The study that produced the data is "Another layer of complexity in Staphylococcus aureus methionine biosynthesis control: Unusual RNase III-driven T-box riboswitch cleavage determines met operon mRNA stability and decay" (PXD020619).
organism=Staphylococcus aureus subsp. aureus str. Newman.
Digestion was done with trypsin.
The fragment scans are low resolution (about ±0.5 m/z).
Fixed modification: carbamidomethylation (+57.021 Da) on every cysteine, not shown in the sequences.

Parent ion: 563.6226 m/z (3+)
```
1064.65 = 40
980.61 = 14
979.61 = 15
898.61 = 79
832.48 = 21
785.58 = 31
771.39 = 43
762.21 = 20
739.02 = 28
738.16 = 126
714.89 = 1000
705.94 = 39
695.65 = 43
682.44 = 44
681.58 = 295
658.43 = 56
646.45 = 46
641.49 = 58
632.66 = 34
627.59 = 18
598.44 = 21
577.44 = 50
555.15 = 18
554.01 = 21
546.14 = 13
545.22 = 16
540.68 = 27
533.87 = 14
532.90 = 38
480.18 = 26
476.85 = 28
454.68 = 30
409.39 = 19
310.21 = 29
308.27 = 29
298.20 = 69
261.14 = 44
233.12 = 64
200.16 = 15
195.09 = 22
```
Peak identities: 577.44 (y11^2), 641.49 (y12^2), 714.89 (y13^2), 771.39 (y14^2), 261.14 (b2), 705.94 (y13-H2O^2), 233.12 (a2)
Best match: FIFQSAEELGHGAFK(+8.01)
Probability: 90%
Other candidates: none
Molecular formula: C73[13C]6H113N17[15N]2O22 | Calculated monoisotopic mass: 1687.8450 Da | Precursor error: +0.6 ppm | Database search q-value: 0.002 | From protein: Peptidase M20/M25/M40 family protein (NWMN_2230, A0A0H3KA43) | Order taken from the database: S5-K15